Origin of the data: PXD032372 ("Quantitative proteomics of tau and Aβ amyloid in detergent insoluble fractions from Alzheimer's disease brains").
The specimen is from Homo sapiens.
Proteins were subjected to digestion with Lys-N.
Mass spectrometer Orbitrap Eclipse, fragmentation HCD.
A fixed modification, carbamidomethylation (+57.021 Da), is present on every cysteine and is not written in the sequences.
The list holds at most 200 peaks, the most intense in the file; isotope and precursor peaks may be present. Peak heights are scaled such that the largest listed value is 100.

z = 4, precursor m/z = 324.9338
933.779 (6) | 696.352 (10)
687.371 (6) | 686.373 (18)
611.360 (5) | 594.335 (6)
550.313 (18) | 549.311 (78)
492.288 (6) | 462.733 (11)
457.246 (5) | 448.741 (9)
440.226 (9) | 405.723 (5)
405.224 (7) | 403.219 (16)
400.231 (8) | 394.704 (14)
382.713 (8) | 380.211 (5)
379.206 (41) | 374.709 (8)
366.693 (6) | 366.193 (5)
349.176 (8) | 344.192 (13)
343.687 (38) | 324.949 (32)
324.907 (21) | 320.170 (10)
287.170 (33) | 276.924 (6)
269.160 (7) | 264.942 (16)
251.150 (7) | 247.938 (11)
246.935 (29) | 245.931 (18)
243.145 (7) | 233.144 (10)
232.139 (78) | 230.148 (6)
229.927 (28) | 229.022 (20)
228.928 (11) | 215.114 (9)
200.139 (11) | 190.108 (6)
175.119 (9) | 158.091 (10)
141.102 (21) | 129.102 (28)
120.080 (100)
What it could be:
#1 KTGPNLHGLFGR: 0.99
Modified residues: none
Molecular formula: C58H93N19O15
Monoisotopic mass: 1295.7099 Da
Cleavages seen: 10 of 11
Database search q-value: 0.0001
Stretches of unproven order: K1-T2
Marked peaks: y1 +R = 175.12, y2 +G = 232.14, y3 +F = 379.21, y3^2 = 190.11, y4 +L = 492.29, y5 +G = 549.31, y6 +H = 686.37, y6^2 = 343.69, y7^2 +L = 400.23, y8^2 +N = 457.25, b2 +KT = 230.15, b3 +G = 287.17, b6 +PNL = 611.36, b7^2 +H = 374.71, b8^2 +G = 403.22, y1-17 = 158.09, y2-17 = 215.11, y8-17^2 = 448.74, b3-18 = 269.16, b6-17 = 594.34, b7-17^2 = 366.19, b8-17^2 = 394.70, internal LH = 251.15, F immonium = 120.08, y2 iso1 = 233.14, y6^2 iso1 = 344.19, y3 iso1 = 380.21, y5 iso1 = 550.31, y6 iso1 = 687.37